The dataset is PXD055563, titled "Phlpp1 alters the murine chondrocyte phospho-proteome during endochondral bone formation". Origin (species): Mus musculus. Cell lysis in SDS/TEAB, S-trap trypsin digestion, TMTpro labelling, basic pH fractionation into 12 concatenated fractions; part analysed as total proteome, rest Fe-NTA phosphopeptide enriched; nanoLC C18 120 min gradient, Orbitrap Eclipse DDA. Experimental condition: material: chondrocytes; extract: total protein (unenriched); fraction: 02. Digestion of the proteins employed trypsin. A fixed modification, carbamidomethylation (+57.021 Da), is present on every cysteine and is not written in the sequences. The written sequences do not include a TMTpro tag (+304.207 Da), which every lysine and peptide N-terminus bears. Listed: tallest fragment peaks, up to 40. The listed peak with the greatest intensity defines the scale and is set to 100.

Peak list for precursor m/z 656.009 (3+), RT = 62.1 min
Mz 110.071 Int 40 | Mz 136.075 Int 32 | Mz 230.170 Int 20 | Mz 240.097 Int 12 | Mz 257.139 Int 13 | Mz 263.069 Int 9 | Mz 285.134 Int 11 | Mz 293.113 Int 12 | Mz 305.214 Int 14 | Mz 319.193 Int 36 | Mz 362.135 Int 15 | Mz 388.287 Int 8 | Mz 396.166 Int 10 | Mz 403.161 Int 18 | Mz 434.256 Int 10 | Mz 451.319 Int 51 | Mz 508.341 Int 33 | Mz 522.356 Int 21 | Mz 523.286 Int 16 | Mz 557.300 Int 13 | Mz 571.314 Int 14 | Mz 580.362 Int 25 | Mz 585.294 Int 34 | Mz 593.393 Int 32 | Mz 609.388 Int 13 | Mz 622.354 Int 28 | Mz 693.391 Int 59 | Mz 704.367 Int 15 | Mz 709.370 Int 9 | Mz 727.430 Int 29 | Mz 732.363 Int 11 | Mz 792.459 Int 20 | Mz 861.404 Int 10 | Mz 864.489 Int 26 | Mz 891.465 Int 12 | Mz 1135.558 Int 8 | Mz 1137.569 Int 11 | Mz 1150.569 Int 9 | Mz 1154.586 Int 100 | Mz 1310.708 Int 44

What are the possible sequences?
SMVAVM(+15.99)DSDTTGK
Certainty: high

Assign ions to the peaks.
- intact tag, 305.21
- int. VM(+15.99)D, 362.14
- y1, 451.32
- y2, 508.34
- b2, 523.29
- y3, 609.39
- b3, 622.35
- b4, 693.39
- b5, 792.46

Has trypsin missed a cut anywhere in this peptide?
The peptide contains none.

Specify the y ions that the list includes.
y1, y2 and y3.